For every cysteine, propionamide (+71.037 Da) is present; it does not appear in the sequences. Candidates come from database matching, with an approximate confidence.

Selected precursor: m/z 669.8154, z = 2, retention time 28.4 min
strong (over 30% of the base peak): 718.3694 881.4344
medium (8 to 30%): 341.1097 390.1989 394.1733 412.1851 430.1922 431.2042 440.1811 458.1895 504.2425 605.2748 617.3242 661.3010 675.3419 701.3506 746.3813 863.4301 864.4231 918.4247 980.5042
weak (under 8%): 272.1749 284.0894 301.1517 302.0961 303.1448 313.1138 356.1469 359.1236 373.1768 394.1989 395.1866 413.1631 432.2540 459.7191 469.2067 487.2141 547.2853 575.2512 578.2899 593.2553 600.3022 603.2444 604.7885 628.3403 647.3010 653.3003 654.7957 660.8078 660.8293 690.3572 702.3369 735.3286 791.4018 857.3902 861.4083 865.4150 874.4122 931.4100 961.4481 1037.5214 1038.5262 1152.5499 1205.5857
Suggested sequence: EGDGVYTLNNEK [99%]
Modifications: none | Formula: C56H87N15O23 | Matched intensity: 63% | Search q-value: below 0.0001 | Protein: Haptoglobin (HP, P00738) | Residues: 120-131 | Cleavage: one end was not made by the enzyme | Order not fixed by the main ion series: E1-G2, N10-K12
Fragment assignments:
  284.0894 b(3)-H2O
  302.0961 b(3)
  341.1097 b(4)-H2O
  359.1236 b(4)
  373.1768 y(3)-NH3
  390.1989 y(3)
  430.1922 a(5)
  440.1811 b(5)-H2O
  458.1895 b(5)
  487.2141 y(4)-NH3
  504.2425 y(4)
  600.3022 y(5)-NH3
  603.2444 b(6)-H2O
  617.3242 y(5)
  660.8078 prec-H2O 2+
  661.3010 prec-NH3 2+
  701.3506 y(6)-NH3
  718.3694 y(6)
  863.4301 y(7)-H2O
  864.4231 y(7)-NH3
  881.4344 y(7)
  931.4100 b(9)-H2O
  980.5042 y(8)
  1037.5214 y(9)
  1038.5262 y(9) M+1
  1152.5499 y(10)

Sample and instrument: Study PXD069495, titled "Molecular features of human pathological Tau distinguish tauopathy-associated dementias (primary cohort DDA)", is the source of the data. The sample comes from Homo sapiens. Conditions of this sample: material: cerebral cortex; clinical group: chronic traumatic encephalopathy; extract: sarkosyl-insoluble fraction. Proteins were digested with trypsin. Acquired on timsTOF Pro.